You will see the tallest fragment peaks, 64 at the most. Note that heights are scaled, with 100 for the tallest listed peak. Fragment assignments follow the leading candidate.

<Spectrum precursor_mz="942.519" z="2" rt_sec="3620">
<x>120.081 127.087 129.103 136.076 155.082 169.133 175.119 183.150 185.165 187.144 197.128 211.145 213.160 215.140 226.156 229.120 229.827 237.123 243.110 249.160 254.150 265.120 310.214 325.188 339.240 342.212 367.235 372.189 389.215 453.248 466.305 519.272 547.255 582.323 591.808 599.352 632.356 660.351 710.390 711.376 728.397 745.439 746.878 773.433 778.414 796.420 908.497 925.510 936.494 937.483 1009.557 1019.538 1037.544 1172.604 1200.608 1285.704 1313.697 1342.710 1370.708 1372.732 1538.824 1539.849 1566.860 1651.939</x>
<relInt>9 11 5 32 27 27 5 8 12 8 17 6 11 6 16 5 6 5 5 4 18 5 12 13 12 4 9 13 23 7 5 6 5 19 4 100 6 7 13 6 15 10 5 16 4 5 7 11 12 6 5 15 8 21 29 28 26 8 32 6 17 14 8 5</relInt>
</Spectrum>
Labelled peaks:
- b4+, 547.255
- b5+ +L, 660.351
- b6+ +I, 773.433
- b7+ +Y, 936.494
- b8+ +T, 1037.544
- b8++, 519.272
- b9+ +Y, 1200.608
- b10+ +I, 1313.697
- b11+ +G, 1370.708
- b13+ +PV, 1566.860
- b8-H2O+, 1019.538
- b9-H2O++, 591.808
- a5+, 632.356
- a6+, 745.439
- a7+, 908.497
- a10+, 1285.704
- a11+, 1342.710
- int GPV, 254.150
- int PVL, 310.214
- int IGPV, 367.235
- immonium F, 120.081
- immonium Y, 136.076
Shortlist: {"FRENLIYTYIGPVLVS": "99%"}
Modified residues: none
Elemental formula: C90H138N20O24
Monoisotopic mass: 1883.0193 Da
Share of listed intensity explained: 37%
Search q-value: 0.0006
From protein: Unconventional myosin-Ic (MYO1C, O00159)
Position in protein: 71-86
Taxon: Homo sapiens
Neutral mass: 1883.023 Da

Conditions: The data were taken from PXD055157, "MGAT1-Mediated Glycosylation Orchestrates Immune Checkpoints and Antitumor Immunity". Species of origin: Homo sapiens. Experimental condition: strain: MDA-MB-468; material: cell lysate; extract: anti-Flag immunopurification, on-bead digest. Protease for the digest: trypsin. Acquired on Q Exactive Plus with HCD.